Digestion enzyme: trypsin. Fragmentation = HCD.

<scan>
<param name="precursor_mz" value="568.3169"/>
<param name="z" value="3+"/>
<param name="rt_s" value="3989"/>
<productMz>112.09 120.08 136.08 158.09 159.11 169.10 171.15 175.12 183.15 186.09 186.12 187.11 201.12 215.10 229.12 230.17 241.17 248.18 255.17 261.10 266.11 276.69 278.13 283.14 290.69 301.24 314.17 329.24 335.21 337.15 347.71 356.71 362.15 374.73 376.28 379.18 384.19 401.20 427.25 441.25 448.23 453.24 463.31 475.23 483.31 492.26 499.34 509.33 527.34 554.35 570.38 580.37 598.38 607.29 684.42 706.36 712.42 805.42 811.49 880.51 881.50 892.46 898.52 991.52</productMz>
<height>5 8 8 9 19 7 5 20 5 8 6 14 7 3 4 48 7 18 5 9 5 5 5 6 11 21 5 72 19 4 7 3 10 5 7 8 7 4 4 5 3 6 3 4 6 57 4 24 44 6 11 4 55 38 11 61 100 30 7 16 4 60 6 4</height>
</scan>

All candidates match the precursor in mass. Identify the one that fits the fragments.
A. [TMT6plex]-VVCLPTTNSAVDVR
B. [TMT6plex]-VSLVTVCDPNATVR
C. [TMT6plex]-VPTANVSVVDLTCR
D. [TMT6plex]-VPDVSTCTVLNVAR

Choice C, [TMT6plex]-VPTANVSVVDLTCR.

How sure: 0.99
Ions assigned: {"Imm-R-NH3": 112.09, "y1-NH3": 158.09, "int. VS-CO": 159.11, "int. VS-H2O": 169.10, "y1": 175.12, "int. AN": 186.09, "int. VS": 187.11, "int. DL-CO": 201.12, "int. VD": 215.10, "int. DL": 229.12, "tag ion": 230.17, "y2-NH3": 261.10, "y2": 278.13, "a1": 301.24, "int. VVD": 314.17, "b1": 329.24, "y3-NH3": 362.15, "y3": 379.18, "int. PTAN": 384.19, "int. SVVD": 401.20, "int. VVDL": 427.25, "y4-NH3": 475.23, "y4": 492.26, "a3": 499.34, "b3-H2O": 509.33, "b3": 527.34, "a4": 570.38, "b4-H2O": 580.37, "b4": 598.38, "y5": 607.29, "a5": 684.42, "y6": 706.36, "b5": 712.42, "y7": 805.42, "b6": 811.49, "b7-H2O": 880.51, "b7-NH3": 881.50, "y8": 892.46, "b7": 898.52, "y9": 991.52}